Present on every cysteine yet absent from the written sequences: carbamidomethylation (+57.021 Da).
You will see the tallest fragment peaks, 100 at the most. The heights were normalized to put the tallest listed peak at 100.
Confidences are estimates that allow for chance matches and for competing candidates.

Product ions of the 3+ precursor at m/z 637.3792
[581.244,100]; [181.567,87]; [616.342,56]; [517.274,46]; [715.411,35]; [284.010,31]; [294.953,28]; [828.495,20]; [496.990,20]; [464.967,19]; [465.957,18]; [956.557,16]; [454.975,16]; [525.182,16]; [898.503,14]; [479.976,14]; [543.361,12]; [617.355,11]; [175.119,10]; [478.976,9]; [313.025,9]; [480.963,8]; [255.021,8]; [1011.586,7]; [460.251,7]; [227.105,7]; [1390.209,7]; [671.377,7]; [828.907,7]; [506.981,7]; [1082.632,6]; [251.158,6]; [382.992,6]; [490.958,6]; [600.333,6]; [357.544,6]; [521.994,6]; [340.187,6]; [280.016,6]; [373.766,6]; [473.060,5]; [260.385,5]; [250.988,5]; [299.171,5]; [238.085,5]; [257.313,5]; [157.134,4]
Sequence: IAPELFLK(ac)QLVVGGLDR
Match probability: 99%
Formula: C89H148N22O24; Calculated mass: 1909.1037 Da; Share of listed intensity explained: 29%; Organism: Saccharomyces cerevisiae; Measured neutral mass: 1909.116 Da; Order taken from the database: I1-F6, L7-K8, G14-D16
Peak identities: y6 at 616.342; y5 at 517.274; y7 at 715.411; y8 at 828.495; y9 at 956.557; y1 at 175.119; y4 at 460.251; b6 at 671.377; b9 at 1082.632; int PEL at 340.187; a2 at 157.134

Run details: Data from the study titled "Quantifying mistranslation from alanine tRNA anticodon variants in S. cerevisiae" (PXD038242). Source species: Saccharomyces cerevisiae. Experimental condition: material: cells; medium: medium lacking leucine and uracil. For digestion, trypsin was used. Fragmentation: HCD; instrument: Orbitrap Eclipse.